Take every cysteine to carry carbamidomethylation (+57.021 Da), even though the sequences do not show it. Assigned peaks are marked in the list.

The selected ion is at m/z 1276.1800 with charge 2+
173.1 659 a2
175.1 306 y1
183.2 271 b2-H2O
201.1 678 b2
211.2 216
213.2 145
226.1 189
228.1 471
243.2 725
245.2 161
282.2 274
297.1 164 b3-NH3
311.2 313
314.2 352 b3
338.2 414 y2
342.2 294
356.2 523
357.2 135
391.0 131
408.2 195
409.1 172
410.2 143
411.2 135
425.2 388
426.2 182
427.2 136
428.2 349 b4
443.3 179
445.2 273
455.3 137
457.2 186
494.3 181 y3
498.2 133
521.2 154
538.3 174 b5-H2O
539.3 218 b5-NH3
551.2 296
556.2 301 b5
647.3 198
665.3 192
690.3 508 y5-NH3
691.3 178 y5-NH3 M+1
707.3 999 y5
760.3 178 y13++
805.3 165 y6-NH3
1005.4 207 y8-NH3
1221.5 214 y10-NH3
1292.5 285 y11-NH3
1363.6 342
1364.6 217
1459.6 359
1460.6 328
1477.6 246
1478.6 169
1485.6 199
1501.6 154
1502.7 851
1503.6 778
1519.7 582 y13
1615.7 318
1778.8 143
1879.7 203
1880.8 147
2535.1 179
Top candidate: TVINQVTYLPIASEVTDVNRYR
ID confidence: high
Taxon: Escherichia coli

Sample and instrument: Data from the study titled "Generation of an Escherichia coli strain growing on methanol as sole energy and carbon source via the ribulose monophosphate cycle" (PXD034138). Sample source (organism): Escherichia coli. Protein digestion was performed with trypsin. The instrument used was Orbitrap Fusion Lumos. Fragment m/z values are accurate only to about 0.5.